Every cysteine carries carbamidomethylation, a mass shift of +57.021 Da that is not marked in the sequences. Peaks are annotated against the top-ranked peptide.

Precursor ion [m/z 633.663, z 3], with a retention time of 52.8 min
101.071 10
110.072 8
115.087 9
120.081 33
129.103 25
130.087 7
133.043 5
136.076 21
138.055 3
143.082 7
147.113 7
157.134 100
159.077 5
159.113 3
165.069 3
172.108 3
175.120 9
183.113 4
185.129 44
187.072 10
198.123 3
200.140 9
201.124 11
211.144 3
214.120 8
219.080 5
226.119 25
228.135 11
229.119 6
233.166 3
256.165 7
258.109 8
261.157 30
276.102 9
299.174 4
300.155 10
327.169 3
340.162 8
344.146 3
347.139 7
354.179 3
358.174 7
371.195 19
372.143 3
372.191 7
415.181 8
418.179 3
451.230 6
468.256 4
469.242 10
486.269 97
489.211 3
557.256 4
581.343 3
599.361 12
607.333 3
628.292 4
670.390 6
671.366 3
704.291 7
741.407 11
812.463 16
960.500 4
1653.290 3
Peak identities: 101.071 [Q immonium], 115.087 [AA-28 internal], 129.103 [y1-18], 130.087 [y1-17], 143.082 [AA internal], 147.113 [y1], 157.134 [a2], 159.077 [AD-28 internal], 185.129 [b2], 187.072 [AD internal], 198.123 [PQ-28 internal], 201.124 [DI-28 internal], 211.144 [LP internal], 214.120 [AAA internal], 219.080 [AM(+15.99) internal], 226.119 [PQ internal], 229.119 [DI internal], 256.165 [b3], 258.109 [DAA internal], 261.157 [y2], 276.102 [M(+15.99)Q internal], 300.155 [IAD internal], 340.162 [PQN internal], 344.146 [DID internal], 347.139 [AM(+15.99)Q internal], 371.195 [b4], 372.191 [y3-17], 415.181 [ADID internal], 418.179 [AAM(+15.99)Q internal], 468.256 [y4-18], 469.242 [y4-17], 486.269 [y4], 670.390 [y6], 812.463 [y8]
Suggested sequence: AIADIDAAM(+15.99)QAAAALPQNK (99%)
Molecular formula: C80H135N23O28S
Theoretical neutral mass: 1897.9568 Da
Intensity explained: 73%
Backbone bonds with an ion: 8 of 18
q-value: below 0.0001

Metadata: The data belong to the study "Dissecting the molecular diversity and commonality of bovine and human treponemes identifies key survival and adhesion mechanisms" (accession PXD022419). Sample details: material: cell pellet. Enzyme: trypsin. MS/MS acquired on Q Exactive.